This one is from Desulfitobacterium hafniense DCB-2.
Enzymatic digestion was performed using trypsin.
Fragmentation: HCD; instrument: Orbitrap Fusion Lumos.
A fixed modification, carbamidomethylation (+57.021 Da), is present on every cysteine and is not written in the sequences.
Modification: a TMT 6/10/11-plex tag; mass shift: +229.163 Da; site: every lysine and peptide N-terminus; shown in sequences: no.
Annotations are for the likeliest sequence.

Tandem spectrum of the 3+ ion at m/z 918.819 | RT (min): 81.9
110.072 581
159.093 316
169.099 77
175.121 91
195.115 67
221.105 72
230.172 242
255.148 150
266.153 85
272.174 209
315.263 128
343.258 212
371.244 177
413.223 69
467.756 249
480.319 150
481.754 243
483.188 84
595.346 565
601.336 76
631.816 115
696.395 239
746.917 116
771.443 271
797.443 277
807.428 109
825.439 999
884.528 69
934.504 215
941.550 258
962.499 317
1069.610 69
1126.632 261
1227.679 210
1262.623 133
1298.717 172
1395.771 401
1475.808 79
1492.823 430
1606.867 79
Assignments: 175.12 (y1 +R), 272.17 (y2 +P), 371.24 (y3 +V), 601.34 (y5 +TE), 771.44 (y7 +GL), 884.53 (y8 +I), 941.55 (y9 +G), 1069.61 (y10 +Q), 1126.63 (y11 +G), 1227.68 (y12 +T), 1298.72 (y13 +A), 1395.77 (y14 +P), 1492.82 (y15 +P), 746.92 (y15++), 1606.87 (y16 +N), 343.26 (b1 +I), 480.32 (b2 +H), 595.35 (b3 +D), 696.40 (b4 +T), 825.44 (b5 +E), 413.22 (b5++), 962.50 (b6 +H), 481.75 (b6++), 1262.62 (b8 +WN), 631.82 (b8++), 255.15 (y2-NH3), 1475.81 (y15-NH3), 807.43 (b5-H2O), 315.26 (a1), 797.44 (a5), 934.50 (a6), 169.10 (PA internal), 195.12 (PP internal), 266.15 (PPA internal), 483.19 (HDTE internal), 110.07 (Imm-H), 159.09 (Imm-W), 230.17 (tag ion)
Match: IHDTEHWNPPATGQGIGLTEVPR (confidence 99%)
Molecular formula: C119[13C]4H189N34[15N]O37
Calculated mass: 2753.4088 Da
Intensity explained: 96%
Protein: Hydrogen:quinone oxidoreductase (Dhaf_2742, B8FWF6)
Precursor neutral mass: 2753.435 Da
Order not fixed by the main ion series: G17-L18, T19-E20